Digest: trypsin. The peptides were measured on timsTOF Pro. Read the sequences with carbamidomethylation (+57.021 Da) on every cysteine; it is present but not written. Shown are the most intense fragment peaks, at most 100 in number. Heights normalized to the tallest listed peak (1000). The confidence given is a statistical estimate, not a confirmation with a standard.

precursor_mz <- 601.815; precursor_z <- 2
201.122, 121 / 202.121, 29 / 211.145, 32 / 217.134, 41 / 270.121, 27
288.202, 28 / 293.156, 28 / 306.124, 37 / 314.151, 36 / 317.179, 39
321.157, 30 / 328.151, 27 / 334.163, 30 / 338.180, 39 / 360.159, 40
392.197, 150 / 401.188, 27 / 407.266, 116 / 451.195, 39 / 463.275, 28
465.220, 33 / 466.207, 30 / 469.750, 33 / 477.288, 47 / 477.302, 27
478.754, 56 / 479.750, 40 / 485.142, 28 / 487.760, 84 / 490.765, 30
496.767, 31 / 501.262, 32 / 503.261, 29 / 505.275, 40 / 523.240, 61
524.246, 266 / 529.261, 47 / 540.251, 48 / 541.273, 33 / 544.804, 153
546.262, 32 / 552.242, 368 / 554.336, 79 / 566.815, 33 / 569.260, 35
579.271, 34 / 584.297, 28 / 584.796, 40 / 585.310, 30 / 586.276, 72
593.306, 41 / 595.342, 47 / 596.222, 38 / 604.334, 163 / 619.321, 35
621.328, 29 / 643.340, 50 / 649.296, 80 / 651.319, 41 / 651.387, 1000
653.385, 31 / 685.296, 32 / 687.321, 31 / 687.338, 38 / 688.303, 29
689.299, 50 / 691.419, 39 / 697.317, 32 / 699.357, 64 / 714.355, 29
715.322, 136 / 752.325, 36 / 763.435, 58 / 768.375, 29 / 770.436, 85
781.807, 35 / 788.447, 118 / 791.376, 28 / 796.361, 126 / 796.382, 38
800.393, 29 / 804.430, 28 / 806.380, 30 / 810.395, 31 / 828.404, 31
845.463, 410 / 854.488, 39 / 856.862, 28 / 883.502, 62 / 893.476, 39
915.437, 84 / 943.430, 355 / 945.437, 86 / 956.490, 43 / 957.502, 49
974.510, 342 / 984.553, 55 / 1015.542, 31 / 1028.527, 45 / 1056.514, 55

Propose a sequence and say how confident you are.
  DLEGHPFFLK (almost certain, 99%)

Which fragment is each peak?
a2 = 201.12, internal PFF = 392.20, y3 = 407.27, y8-18(2+) = 478.75, y8(2+) = 487.76, a5 = 524.25, b5 = 552.24, y4 = 554.34, prec-17(2+) = 593.31, b6 = 649.30, y5 = 651.39, y6 = 788.45, b7 = 796.36, y7 = 845.46, a8 = 915.44, b8 = 943.43, y8-18 = 956.49, y8-18 iso1 = 957.50, y8 = 974.51, a9 = 1028.53, b9 = 1056.51

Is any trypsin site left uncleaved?
Count: 0.

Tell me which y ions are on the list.
y3, y4, y5, y6, y7 and y8.

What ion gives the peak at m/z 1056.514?
The annotation at m/z 1056.514 is b9, which stands for the first 9 residues (DLEGHPFFL), charge 1+.

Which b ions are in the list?
b5, b6, b7, b8 and b9.